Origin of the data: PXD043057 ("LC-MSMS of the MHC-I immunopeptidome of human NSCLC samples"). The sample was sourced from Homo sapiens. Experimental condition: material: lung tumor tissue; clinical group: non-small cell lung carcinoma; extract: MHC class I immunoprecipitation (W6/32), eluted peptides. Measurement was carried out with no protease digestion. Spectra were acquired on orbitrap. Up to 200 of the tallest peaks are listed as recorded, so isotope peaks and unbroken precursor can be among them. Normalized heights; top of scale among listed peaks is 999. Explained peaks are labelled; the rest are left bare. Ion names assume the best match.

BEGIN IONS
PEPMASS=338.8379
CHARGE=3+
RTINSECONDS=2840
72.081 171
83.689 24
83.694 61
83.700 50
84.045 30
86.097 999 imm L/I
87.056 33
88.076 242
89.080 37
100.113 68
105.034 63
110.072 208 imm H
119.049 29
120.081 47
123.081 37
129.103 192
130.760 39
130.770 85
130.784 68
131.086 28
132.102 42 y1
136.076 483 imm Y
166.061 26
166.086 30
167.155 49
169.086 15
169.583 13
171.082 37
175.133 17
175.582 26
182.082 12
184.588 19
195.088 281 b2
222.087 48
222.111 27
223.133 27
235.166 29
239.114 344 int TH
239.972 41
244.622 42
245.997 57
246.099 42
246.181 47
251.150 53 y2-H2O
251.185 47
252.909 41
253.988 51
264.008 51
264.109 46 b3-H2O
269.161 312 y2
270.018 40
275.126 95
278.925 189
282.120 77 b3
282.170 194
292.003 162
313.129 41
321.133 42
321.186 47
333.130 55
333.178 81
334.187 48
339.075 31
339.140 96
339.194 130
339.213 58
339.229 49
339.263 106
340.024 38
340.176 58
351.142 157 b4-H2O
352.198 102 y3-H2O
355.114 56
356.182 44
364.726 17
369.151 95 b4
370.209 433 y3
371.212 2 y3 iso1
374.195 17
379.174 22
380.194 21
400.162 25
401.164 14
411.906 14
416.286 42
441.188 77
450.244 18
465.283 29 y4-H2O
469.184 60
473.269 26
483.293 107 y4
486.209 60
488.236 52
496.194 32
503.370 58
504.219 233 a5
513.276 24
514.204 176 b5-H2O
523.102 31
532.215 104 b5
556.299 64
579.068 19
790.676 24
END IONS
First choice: GHSSYITHL
Confidence: 0.99
Not ruled out: -
Mods: none
Mass error: -1.2 ppm
Share of listed intensity explained: 49%
Cleavages seen: 7 of 8
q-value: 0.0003
From protein: Echinoderm microtubule-associated protein-like 4 (EML4, Q9HC35)